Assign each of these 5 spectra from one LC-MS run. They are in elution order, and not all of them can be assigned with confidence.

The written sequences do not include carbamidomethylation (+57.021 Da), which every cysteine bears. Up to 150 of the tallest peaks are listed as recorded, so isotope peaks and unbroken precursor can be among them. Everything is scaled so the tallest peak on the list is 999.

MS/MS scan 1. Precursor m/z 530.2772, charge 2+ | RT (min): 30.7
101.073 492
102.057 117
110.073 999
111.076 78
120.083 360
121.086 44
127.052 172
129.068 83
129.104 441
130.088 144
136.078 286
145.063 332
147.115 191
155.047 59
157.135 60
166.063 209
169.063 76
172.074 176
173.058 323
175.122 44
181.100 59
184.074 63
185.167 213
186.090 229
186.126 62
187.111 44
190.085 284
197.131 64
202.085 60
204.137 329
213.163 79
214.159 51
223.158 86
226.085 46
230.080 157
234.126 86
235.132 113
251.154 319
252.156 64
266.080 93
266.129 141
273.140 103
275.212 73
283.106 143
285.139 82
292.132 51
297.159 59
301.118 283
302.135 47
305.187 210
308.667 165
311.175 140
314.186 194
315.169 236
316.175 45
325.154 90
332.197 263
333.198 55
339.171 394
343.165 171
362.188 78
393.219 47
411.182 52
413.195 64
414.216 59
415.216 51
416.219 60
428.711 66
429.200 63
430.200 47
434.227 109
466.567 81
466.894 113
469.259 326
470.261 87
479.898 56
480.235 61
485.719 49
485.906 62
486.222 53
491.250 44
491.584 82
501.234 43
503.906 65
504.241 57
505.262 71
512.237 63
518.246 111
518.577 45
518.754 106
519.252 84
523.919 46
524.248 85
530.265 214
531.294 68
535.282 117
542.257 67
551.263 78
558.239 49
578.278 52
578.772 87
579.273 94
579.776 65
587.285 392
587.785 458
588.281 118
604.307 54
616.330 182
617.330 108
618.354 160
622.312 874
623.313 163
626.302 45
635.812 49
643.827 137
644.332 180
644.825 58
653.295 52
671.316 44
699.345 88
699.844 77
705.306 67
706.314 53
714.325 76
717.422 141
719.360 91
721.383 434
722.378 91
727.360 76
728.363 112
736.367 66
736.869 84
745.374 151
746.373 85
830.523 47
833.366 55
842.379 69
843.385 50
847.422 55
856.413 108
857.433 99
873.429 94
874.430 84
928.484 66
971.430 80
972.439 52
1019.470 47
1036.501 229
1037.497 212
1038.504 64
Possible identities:
1. N(-nh3)GALVSTETGK 0.40
2. something unlisted 0.60
Labelled peaks: 102.057 E immonium, 127.052 a2, 129.104 y1-H2O, 130.088 y1-NH3, 147.115 y1, 155.047 b2, 186.126 y2-H2O, 187.111 y2-NH3, 204.137 y2, 226.085 b3, 305.187 y3, 311.175 a4, 339.171 b4, 416.219 y4-H2O, 434.227 y4, 535.282 y5, 604.307 y6-H2O, 622.312 y6, 623.313 y6 isotope, 721.383 y7, 856.413 b9

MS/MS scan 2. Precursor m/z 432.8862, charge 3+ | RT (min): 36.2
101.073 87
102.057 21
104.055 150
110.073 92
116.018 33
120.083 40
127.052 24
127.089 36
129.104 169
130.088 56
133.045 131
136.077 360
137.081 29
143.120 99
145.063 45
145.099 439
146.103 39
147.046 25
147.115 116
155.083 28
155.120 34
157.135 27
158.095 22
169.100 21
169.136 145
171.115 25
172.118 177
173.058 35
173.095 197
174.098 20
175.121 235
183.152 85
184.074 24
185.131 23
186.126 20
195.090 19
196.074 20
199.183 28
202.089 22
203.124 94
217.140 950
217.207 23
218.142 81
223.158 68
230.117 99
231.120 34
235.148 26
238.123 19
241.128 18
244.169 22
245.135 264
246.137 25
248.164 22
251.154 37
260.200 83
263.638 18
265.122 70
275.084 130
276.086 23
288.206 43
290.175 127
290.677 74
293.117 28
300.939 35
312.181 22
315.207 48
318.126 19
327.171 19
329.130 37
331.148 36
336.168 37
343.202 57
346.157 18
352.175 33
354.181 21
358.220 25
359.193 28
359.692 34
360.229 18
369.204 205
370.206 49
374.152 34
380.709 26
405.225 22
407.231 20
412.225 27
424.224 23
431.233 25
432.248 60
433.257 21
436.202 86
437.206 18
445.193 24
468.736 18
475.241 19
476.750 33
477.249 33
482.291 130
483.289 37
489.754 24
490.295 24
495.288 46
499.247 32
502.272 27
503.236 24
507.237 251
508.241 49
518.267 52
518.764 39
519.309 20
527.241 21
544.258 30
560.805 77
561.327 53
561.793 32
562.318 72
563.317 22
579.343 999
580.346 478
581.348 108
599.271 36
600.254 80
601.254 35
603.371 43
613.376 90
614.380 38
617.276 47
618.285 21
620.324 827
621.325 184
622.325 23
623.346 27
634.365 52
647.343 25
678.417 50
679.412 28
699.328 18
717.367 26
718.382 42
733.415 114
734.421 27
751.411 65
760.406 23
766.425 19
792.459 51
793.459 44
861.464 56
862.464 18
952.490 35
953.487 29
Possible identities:
1. YEAATHFSELK as its M+1 isotope 0.75
2. something unlisted 0.25
Labelled peaks: 102.057 E immonium, 110.073 H immonium, 120.083 F immonium, 129.104 y1-H2O, 130.088 y1-NH3, 136.077 Y immonium, 137.081 Y immonium isotope, 147.115 y1, 260.200 y2, 265.122 a2, 293.117 b2, 312.181 y5²⁺, 380.709 y6²⁺, 431.233 y7²⁺, 445.193 b8-H2O²⁺, 502.272 y9²⁺, 623.346 y5, 760.406 y6, 861.464 y7, 862.464 y7 isotope

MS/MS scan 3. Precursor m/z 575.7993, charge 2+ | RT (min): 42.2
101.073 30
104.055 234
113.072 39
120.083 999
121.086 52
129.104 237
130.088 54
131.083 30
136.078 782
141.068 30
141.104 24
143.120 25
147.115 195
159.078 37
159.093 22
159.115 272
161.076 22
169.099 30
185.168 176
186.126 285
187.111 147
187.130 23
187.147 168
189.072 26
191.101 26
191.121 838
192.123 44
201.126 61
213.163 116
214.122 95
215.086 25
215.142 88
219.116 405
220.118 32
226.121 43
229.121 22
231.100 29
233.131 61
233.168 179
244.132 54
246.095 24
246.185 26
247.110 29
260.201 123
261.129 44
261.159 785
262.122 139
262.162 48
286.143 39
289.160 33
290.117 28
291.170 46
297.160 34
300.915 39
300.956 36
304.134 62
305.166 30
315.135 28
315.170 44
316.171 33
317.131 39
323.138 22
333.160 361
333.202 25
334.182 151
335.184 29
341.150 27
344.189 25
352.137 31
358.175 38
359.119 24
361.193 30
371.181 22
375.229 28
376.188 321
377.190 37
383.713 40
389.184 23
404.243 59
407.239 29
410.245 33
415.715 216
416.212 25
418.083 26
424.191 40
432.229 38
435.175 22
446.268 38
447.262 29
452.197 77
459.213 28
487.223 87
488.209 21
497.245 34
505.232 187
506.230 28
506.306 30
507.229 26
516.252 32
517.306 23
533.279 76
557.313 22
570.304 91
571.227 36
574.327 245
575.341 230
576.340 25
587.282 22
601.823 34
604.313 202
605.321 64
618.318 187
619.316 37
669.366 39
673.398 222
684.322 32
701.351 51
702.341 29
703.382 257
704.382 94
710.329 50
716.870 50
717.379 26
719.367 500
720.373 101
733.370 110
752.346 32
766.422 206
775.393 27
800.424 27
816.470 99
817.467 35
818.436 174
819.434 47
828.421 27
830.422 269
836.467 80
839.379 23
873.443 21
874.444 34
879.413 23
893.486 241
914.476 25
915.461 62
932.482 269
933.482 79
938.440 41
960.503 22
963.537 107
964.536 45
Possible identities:
1. AFNVTLEN(deam)NK 0.98
Elemental formula: C50H79N13O18 | Mass error: +15.1 ppm | Matched intensity: 51% | Bonds covered: 8 of 9
Labelled peaks: 120.083 F immonium, 121.086 F immonium isotope, 129.104 y1-H2O, 130.088 y1-NH3, 147.115 y1, 186.126 int(NV-CO), 187.130 int(NV-CO) isotope, 187.147 int(TL-CO), 191.121 a2, 192.123 a2 isotope, 201.126 int(VT), 214.122 int(NV), 215.142 int(TL), 219.116 b2, 220.118 b2 isotope, 244.132 y2-NH3, 261.159 y2, 262.122 int(FN), 262.162 y2 isotope, 297.160 int(NVT-H2O), 305.166 a3, 315.170 int(NVT), 333.160 b3, 344.189 int(TLE), 358.175 y3-H2O, 361.193 int(FNV), 376.188 y3, 377.190 y3 isotope, 432.229 b4, 459.213 int(TLEN(deam)), 487.223 y4-H2O, 488.209 y4-NH3, 505.232 y4, 506.230 y4 isotope, 516.252 b5-NH3, 533.279 b5, 618.318 y5, 619.316 y5 isotope, 701.351 y6-H2O, 702.341 y6-NH3, 719.367 y6, 720.373 y6 isotope, 800.424 y7-H2O, 818.436 y7, 819.434 y7 isotope, 914.476 y8-H2O, 915.461 y8-NH3, 932.482 y8, 933.482 y8 isotope

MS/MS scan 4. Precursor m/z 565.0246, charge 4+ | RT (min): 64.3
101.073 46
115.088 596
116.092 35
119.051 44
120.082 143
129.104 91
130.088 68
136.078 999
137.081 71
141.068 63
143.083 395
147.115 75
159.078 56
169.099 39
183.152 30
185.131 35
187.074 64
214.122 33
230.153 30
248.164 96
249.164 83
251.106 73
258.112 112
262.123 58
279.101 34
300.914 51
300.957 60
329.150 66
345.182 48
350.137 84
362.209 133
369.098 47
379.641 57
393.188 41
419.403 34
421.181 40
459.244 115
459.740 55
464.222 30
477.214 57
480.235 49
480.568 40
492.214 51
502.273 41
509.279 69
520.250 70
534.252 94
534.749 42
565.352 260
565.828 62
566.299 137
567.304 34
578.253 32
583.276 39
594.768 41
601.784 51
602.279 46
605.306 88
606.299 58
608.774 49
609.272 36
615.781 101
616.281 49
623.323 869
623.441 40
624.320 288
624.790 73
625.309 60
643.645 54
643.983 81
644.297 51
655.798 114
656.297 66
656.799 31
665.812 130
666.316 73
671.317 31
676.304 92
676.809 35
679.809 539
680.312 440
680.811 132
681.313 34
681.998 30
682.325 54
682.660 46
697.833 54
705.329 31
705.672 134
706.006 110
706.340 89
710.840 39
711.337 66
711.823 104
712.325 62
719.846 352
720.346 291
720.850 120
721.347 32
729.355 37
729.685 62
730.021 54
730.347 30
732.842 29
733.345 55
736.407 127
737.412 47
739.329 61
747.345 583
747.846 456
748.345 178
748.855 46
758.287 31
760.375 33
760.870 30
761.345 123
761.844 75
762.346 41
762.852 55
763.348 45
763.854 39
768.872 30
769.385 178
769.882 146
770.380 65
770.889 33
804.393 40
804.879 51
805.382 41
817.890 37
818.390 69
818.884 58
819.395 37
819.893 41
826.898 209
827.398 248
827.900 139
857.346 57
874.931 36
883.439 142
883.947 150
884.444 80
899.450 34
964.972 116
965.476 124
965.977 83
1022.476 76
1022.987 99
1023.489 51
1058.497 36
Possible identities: no confident match

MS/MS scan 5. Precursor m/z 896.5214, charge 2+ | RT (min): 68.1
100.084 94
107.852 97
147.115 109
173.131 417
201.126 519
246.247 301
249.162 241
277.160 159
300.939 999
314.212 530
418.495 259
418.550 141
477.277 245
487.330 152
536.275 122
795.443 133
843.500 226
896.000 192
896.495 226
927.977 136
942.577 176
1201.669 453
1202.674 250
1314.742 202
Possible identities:
1. TVLYICVVNLENLIK as its M+1 isotope 0.99
Elemental formula: C82H139N19O23S | Matched intensity: 58% | Bonds covered: 8 of 14
Labelled peaks: 147.115 y1, 173.131 a2, 201.126 b2, 249.162 int(LY-CO), 277.160 int(LY), 314.212 b3, 477.277 b4, 487.330 y4, 843.500 y7, 942.577 y8, 1201.669 y10, 1202.674 y10 isotope, 1314.742 y11

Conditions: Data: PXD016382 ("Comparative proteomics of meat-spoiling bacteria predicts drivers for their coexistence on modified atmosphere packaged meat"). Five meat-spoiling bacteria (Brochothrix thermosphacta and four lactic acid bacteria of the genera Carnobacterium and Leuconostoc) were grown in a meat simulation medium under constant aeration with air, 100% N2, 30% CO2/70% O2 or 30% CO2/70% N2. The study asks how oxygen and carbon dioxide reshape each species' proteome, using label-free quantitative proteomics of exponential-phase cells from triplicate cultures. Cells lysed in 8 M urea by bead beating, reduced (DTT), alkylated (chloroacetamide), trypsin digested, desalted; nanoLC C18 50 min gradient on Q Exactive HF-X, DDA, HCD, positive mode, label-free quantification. The sample: material: bacterial cells; medium: meat simulation medium; time: exponential growth phase. Protease: trypsin. Peptides were fragmented with HCD and the spectra were recorded on Q Exactive HF-X.